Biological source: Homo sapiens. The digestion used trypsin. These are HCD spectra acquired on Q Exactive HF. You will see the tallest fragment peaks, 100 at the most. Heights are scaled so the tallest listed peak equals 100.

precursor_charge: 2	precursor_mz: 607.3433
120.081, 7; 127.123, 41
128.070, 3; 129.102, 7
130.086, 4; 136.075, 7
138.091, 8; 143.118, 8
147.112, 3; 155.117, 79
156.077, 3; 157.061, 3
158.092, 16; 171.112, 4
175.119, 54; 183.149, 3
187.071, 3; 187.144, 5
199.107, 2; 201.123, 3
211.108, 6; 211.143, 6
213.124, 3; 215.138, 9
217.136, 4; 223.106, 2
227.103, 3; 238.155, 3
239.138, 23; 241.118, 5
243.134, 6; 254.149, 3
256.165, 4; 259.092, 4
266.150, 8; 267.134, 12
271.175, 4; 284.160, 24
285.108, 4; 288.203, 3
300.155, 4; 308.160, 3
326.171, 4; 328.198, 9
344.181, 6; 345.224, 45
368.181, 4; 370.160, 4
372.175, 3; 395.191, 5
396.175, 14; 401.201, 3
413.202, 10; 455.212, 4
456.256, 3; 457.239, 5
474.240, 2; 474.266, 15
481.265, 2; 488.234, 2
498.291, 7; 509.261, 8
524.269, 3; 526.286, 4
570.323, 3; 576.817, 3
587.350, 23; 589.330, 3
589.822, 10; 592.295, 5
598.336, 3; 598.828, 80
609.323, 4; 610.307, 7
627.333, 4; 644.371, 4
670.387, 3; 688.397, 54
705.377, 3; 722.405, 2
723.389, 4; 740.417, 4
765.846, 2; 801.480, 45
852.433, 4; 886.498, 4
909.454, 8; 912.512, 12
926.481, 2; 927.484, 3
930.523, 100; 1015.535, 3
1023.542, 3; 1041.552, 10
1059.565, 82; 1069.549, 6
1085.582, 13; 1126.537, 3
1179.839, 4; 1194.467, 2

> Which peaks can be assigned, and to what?
m/z 127.123: a_1
m/z 143.118: GI-28 internal
m/z 155.117: b_1
m/z 158.092: y_1-17
m/z 171.112: GI internal
m/z 175.119: y_1
m/z 187.071: EG internal
m/z 187.144: LT-28 internal
m/z 215.138: LT internal
m/z 243.134: EL internal
m/z 256.165: a_2
m/z 259.092: EE internal
m/z 266.150: b_2-18
m/z 267.134: b_2-17
m/z 271.175: y_2-17
m/z 284.160: b_2
m/z 288.203: y_2
m/z 300.155: LEG internal
m/z 326.171: ELT-18 internal
m/z 328.198: y_3-17
m/z 344.181: ELT internal
m/z 345.224: y_3
m/z 372.175: EEL internal
m/z 395.191: b_3-18
m/z 396.175: b_3-17
m/z 401.201: TLEG internal
m/z 413.202: b_3
m/z 456.256: y_4-18
m/z 457.239: y_4-17
m/z 474.266: y_4
m/z 498.291: a_4
m/z 509.261: b_4-17
m/z 526.286: b_4
m/z 570.323: y_5-17
m/z 587.350: y_5
m/z 598.336: precursor-18^2+
m/z 598.828: precursor-17^2+
m/z 609.323: b_5-18
m/z 610.307: b_5-17
m/z 627.333: b_5
m/z 670.387: y_6-18
m/z 688.397: y_6
m/z 722.405: b_6-18
m/z 723.389: b_6-17
m/z 740.417: b_6
m/z 801.480: y_7
m/z 852.433: b_7-17
m/z 909.454: b_8-17
m/z 912.512: y_8-18
m/z 926.481: b_8
m/z 927.484: b_8 iso1
m/z 930.523: y_8
m/z 1041.552: y_9-18
m/z 1059.565: y_9

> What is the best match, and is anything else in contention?
[Delta:H(2)C(2)]-KEELTLEGIR
Certainty: fairly high, 90%
Close rivals: none

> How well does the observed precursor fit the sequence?
The expected m/z is 607.3430, making the error +0.5 ppm.

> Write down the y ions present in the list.
y1, y2, y3, y4, y5, y6, y7, y8 and y9.

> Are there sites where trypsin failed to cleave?
1 skipped, after K1.